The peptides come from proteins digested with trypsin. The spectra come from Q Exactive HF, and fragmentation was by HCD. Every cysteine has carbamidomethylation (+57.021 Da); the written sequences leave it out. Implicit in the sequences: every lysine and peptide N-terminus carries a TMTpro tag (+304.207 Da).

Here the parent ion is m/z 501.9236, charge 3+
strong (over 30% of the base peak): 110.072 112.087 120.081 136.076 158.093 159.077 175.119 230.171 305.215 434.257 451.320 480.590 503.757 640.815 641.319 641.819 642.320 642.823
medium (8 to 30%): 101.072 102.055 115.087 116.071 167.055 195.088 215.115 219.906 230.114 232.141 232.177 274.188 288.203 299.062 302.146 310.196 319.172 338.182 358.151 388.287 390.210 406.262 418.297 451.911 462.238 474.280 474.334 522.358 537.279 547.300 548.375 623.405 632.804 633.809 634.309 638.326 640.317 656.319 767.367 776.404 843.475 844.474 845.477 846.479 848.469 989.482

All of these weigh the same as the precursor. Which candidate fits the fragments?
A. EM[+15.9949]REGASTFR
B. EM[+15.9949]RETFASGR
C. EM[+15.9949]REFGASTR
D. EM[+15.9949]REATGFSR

B, that is, EM[+15.9949]RETFASGR. Matched b and y ions by option: 5 for A, 9 for B, 5 for C and 5 for D.

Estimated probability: 0.99
Assigned peaks: 102.055 -> immonium E | 112.087 -> immonium R-NH3 | 120.081 -> immonium F | 158.093 -> y1-NH3+ | 175.119 -> y1+ | 215.115 -> y2-NH3+ | 232.141 -> y2+ | 302.146 -> y3-NH3+ | 305.215 -> intact tag | 319.172 -> y3+ | 390.210 -> y4+ | 406.262 -> a1+ | 434.257 -> b1+ | 462.238 -> y8++ | 480.590 -> precursor-CH4SO+++ | 537.279 -> y5+ | 638.326 -> y6+ | 656.319 -> b9-H2O++ | 767.367 -> y7+